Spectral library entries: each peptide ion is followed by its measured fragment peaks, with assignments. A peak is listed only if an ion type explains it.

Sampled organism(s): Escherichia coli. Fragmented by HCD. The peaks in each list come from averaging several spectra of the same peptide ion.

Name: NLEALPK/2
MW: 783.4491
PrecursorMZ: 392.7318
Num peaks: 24
70.066 14 imm P
84.045 7 imm E-H2O
84.081 19 imm K-NH3
86.097 100 imm L/I
87.056 31 a_1
102.055 15 imm E
129.102 26 y_1-H2O
130.086 9 y_1-NH3
147.113 14 y_1
200.139 97 a_2
211.107 9 b_2-NH3
215.139 5 internal-LE-CO
228.134 17 b_2
243.133 5 internal-LE
244.165 3 y_2
270.163 4 y_5-H2O++
282.181 4 internal-ALP
335.710 6 y_6++
357.175 3 b_3
384.219 5 precursor-NH3++
428.288 14 y_4
539.319 21 y_5-H2O
557.329 46 y_5
670.413 12 y_6
Assignment confidence: 0.98

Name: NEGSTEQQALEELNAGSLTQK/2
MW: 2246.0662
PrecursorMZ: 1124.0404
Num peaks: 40
186.087 14 internal-NA
212.103 13 internal-TQ-H2O
213.087 17 internal-TE-H2O
215.139 13 internal-LT
216.098 36 a_2
226.082 36 b_2-H2O
227.066 16 b_2-NH3
230.113 33 internal-TQ
231.097 21 internal-TE
240.098 47 internal-EQ-H2O
244.092 100 b_2
257.124 23 internal-QQ
257.160 27 y_2-H2O
258.108 19 internal-EQ
258.145 47 y_2-NH3
259.092 16 internal-EE
275.171 29 y_2
284.087 20 b_3-NH3
301.114 40 b_3
359.155 13 internal-TEQ
359.194 14 y_3-NH3
370.135 18 b_4-H2O
376.219 82 y_3
388.146 16 b_4
471.183 16 b_5-H2O
489.303 32 y_4
576.335 32 y_5
600.225 12 b_6-H2O
633.357 85 y_6
704.394 68 y_7
801.410 14 y_8-NH3
818.437 65 y_8
931.521 45 y_9
1060.562 52 y_10
1171.594 16 y_11-H2O
1189.606 62 y_11
1302.690 58 y_12
1373.727 62 y_13
1501.782 25 y_14
1612.821 18 y_15-NH3
Assignment confidence: 0.99